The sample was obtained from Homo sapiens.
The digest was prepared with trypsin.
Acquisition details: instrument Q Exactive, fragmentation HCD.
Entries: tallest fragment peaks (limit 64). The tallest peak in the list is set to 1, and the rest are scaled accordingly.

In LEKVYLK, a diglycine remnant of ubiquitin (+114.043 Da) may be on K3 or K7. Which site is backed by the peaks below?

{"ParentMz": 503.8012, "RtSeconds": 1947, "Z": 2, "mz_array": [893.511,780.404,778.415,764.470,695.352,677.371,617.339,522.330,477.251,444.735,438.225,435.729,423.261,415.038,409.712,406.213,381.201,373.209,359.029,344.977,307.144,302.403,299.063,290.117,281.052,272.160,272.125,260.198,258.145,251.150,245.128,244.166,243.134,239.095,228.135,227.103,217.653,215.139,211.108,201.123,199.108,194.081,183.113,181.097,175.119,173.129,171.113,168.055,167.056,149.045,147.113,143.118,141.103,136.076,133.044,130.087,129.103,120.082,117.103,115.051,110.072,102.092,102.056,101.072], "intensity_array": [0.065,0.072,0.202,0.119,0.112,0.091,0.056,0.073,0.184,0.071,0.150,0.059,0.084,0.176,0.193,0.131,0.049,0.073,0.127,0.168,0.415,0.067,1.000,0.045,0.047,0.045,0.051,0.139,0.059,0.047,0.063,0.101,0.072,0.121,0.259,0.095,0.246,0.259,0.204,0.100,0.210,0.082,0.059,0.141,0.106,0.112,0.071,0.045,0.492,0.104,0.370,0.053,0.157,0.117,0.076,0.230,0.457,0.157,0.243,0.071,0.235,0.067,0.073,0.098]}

It sits on K3: LEK(+114.04)VYLK. Take y1 at 147.113, y2 at 260.198 and y3 at 423.261: this evidence fits K3 and not K7.

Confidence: very high
Marked peaks:
129.10: y1-H2O
147.11: y1
215.14: a2
130.09: y1-NH3
260.20: y2
764.47: y5
136.08: imm(Y)
423.26: y3
522.33: y4
102.06: imm(E)
243.13: b2
893.51: y6
Looks chimeric with: VQTSIAVC(+57.02)K/2 at m/z 503.28, with b2 228.14, y2 307.14, y3 406.21, y4 477.25, y6 677.37, y7 778.42